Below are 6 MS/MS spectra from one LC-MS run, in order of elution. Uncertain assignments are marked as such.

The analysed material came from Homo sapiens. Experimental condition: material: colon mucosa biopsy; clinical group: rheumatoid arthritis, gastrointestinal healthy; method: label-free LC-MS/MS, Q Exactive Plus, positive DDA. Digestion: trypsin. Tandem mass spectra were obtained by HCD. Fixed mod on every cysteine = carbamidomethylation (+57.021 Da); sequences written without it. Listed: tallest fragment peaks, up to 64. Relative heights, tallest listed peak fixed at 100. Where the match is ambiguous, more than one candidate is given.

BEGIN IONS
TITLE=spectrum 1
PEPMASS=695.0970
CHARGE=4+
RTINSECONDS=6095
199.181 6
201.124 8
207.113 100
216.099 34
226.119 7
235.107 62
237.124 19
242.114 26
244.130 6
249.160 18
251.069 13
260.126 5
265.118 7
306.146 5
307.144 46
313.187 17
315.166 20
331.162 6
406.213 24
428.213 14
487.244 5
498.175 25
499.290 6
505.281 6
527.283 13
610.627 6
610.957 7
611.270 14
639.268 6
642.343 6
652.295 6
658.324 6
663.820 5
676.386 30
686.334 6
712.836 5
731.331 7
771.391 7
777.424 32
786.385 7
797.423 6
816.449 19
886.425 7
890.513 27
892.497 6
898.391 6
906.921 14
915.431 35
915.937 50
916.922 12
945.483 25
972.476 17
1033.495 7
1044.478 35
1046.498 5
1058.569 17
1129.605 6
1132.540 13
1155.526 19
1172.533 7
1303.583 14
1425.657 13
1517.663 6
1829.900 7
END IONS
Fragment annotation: 207.113 a2+, 235.107 b2+, 915.937 y16++ 13C, 307.144 y2+, 1044.478 y9+, 915.431 y16++, 242.114 internal ATS-H2O, 406.213 y3+, 315.166 internal SQV, 1155.526 y10-NH3+, 313.187 internal PSK, 906.921 y16-NH3++, 428.213 internal PSKD, 1303.583 y11+, 527.283 internal PSKDV, 1172.533 y10+, 886.425 y7+, 771.391 y6+, 610.957 y16+++ 13C, 226.119 internal AAT-H2O, 331.162 internal SKD, 658.324 internal PSKDVM, 1517.663 y13+, 244.130 internal AAT, 610.627 y16+++, 642.343 y5+, 652.295 y11++, 505.281 y4+, 306.146 b3+, 260.126 internal ATS
Proposed peptide: YAATSQVLLPSKDVMQGTDEHVVCK at M+1
Match probability: 80%
Not ruled out: YAATSQ[Deamidated]VLLPSKDVMQGTDEHVVCK, 5%

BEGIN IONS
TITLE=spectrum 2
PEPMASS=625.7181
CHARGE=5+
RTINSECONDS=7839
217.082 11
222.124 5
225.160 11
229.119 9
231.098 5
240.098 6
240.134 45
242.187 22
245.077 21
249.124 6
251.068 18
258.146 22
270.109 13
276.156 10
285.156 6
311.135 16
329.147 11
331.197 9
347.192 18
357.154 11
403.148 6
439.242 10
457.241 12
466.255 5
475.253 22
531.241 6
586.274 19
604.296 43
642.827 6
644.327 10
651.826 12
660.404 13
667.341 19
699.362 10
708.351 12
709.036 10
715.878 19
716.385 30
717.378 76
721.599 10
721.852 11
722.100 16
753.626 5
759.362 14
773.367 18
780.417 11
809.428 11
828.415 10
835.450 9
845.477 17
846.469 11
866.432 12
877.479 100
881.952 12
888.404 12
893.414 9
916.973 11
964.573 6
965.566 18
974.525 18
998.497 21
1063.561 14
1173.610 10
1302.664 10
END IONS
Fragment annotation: 717.378 y6+, 604.296 y5+, 716.385 y12++ 13C, 475.253 y4+, 242.187 b2+, 258.146 y2-H2O+, 998.497 y17++, 245.077 internal ED, 715.878 y12++, 347.192 y3+, 974.525 y8+, 773.367 b7+, 845.477 y7+, 311.135 internal EAQ-H2O, 457.241 y4-H2O+, 651.826 y11++, 329.147 internal EAQ, 217.082 internal SE, 225.160 b2-NH3+, 916.973 y16++, 276.156 y2+, 1173.610 y10+, 1302.664 y11+, 699.362 y6-H2O+, 644.327 b6+, 229.119 internal EV, 642.827 y11-H2O++, 403.148 internal GTED, 231.098 internal TE
Proposed peptide: LKGTEDEVEKYSESVKEAQEKLEQAEK
Match probability: 99%
Share of listed intensity explained: 50%
Cleavages seen: 15 of 26

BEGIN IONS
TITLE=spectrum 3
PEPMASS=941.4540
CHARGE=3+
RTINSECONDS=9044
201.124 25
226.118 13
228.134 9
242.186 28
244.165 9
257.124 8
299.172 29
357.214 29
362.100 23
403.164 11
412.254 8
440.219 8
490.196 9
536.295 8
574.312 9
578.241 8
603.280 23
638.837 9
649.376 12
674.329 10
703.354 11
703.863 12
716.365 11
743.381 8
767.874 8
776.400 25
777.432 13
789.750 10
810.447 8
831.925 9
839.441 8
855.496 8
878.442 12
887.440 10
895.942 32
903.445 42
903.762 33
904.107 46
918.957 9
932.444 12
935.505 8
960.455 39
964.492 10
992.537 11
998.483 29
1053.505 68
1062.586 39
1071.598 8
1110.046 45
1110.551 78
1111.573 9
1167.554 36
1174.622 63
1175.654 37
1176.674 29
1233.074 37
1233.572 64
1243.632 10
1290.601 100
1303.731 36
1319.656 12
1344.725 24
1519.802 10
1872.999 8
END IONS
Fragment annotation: 1290.601 y20++, 1110.551 y17++ 13C, 1053.505 y16++, 1233.572 y19++ 13C, 1110.046 y17++, 960.455 y15++, 1233.074 y19++, 1167.554 y18++, 895.942 y14++, 357.214 b3+, 242.186 b2+, 603.280 b5+, 362.100 internal DMD, 878.442 y7+, 703.354 y11++, 716.365 b6+, 887.440 y14-NH3++, 490.196 internal KDMD, 574.312 y9++, 638.837 y10++, 767.874 y12++
Proposed peptide: IKDMDLWEQQEEERITTMQLER at M+1
Match probability: 90%
Share of listed intensity explained: 48%
Cleavages seen: 12 of 21

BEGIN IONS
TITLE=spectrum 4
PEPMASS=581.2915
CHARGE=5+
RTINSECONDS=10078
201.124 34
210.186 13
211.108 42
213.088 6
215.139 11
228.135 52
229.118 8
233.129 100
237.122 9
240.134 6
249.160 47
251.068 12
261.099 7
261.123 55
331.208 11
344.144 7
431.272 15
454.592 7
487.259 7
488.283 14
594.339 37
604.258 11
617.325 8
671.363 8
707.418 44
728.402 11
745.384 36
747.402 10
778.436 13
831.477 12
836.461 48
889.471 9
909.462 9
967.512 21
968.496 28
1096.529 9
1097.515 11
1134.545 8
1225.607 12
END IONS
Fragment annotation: 228.135 b2+, 836.461 y6+, 707.418 y5+, 211.108 b2-NH3+, 594.339 y4+, 967.512 y7+, 431.272 y3+, 1225.607 y9+, 604.258 internal PYLDD, 889.471 y13-H2O++, 1096.529 y8+, 344.144 internal LDD
Proposed peptide: VQPYLDDFQKKWQEEMELYRQK at M+1
Match probability: 85%
Not ruled out: another sequence or form, 15%
Share of listed intensity explained: 38%
Cleavages seen: 8 of 21

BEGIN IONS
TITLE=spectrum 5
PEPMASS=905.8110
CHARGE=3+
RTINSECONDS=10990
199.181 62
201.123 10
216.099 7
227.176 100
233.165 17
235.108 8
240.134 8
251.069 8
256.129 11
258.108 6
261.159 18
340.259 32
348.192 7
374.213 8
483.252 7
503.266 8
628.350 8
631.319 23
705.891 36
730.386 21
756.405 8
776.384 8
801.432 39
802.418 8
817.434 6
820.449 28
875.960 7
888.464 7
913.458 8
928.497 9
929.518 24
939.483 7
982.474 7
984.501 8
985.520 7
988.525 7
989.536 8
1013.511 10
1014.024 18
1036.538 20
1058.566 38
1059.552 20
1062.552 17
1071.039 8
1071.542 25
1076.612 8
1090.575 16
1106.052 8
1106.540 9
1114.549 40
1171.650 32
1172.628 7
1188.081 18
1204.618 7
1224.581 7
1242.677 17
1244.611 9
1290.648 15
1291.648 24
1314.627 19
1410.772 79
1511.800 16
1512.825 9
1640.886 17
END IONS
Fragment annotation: 227.176 b2+, 1410.772 y13+, 199.181 a2+, 1114.549 y22++, 801.432 y7+, 1058.566 y9+, 705.891 y13++, 1171.650 y10+, 340.259 b3+, 820.449 y16++, 1071.542 y21++ 13C, 929.518 y8+, 631.319 y5+, 730.386 y6+, 261.159 internal LF, 1188.081 y23++, 1242.677 y11+, 233.165 internal LF-CO, 1511.800 y14+, 1013.511 y20++, 1244.611 y24++, 984.501 b20-NH3++, 374.213 y3+, 756.405 y14++, 240.134 internal PAA, 1071.039 y21++, 235.108 internal FS, 503.266 y4+, 1106.052 y22-NH3++, 348.192 internal LFS, 875.960 y17-NH3++, 216.099 internal SQ, 258.108 internal QE
Proposed peptide: LLLFSDGNSQGATPAAIEKAVQEAQR at M+1
Match probability: 90%
Share of listed intensity explained: 70%
Cleavages seen: 17 of 25

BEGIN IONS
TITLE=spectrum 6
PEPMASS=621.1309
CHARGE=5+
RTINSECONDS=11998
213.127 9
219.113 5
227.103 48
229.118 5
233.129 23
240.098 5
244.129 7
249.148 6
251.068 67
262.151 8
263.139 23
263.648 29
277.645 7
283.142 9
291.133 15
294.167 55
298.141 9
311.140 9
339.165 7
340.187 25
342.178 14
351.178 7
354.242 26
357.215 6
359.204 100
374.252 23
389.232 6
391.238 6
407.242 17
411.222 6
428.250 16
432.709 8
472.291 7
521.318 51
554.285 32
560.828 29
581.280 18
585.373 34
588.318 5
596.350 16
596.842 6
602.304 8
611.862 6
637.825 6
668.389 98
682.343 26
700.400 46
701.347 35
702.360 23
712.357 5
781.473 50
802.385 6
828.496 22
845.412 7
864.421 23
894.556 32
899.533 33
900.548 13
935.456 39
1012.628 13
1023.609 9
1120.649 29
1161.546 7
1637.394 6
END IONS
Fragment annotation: 359.204 y3+, 700.400 y6+, 585.373 y5+, 899.533 y8+, 682.343 b6-H2O+, 828.496 y7+, 428.250 internal IAKD, 342.178 y3-NH3+, 262.151 y2+, 845.412 b7-H2O+, 472.291 y4+, 611.862 y11-NH3++, 357.215 internal DLK, 229.118 b2+
Proposed peptide: EVDLKDYEDQQKQLEQVIAKDLLPSR at M+1
Match probability: 90%
Share of listed intensity explained: 25%
Cleavages seen: 8 of 25